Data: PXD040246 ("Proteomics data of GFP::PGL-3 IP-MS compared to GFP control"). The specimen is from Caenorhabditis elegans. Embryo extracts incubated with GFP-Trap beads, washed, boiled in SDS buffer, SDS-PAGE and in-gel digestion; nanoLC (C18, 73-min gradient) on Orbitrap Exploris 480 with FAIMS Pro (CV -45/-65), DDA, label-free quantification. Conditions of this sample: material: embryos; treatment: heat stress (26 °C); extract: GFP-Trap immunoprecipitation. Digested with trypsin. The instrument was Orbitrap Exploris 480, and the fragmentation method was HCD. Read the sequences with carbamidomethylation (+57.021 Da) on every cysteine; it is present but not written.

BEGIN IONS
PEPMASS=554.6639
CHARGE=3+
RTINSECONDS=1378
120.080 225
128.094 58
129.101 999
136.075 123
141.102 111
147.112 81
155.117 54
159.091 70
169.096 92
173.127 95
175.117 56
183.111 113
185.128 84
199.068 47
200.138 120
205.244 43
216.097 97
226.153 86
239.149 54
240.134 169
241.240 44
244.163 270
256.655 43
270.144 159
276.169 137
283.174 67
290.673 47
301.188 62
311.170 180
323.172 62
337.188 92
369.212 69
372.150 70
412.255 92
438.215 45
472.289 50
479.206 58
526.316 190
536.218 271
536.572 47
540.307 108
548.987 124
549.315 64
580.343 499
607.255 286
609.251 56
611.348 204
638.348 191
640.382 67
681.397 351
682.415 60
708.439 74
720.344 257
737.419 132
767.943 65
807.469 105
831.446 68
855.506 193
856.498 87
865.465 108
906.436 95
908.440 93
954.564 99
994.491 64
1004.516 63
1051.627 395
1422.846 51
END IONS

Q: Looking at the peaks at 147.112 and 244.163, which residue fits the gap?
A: With a residue mass of 97.053, proline (P) matches the gap of 97.051.

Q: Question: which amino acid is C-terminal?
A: Lysine, symbol K.

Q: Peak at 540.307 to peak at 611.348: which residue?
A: The peaks are 71.041 apart, matching alanine (A) with residue mass 71.037.

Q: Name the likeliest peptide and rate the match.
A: KATPAAAPVFKPAPAPK (99%)

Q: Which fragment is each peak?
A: 129.101 y1-H2O | 580.343 y6 | 1051.627 y10 | 681.397 y14(2+) | 244.163 y2 | 120.080 imm(F) | 611.348 b7 | 855.506 y8 | 526.316 y10(2+) | 311.170 internal PAAA | 240.134 internal PAA | 270.144 internal ATP | 548.987 precursor-NH3(3+) | 200.138 b2 | 183.111 b2-NH3 | 540.307 b6 | 807.469 b9 | 954.564 y9 | 337.188 internal PAPA | 412.255 y4 | 226.153 y2-H2O | 147.112 y1 | 708.439 y7 | 640.382 internal PVFKPA | 283.174 b3-H2O | 301.188 b3 | 472.289 internal PVFK | 290.673 y6(2+)

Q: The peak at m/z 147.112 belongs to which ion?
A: For m/z 147.112, the assignment is y1: the last residue (K), charge 1+.

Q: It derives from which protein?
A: Proline-rich protein PRCC (prcc-1, Q18535), residues 190 to 206.

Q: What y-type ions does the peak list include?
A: y1, y2, y4, y6, y7, y8, y9, y10 and y14.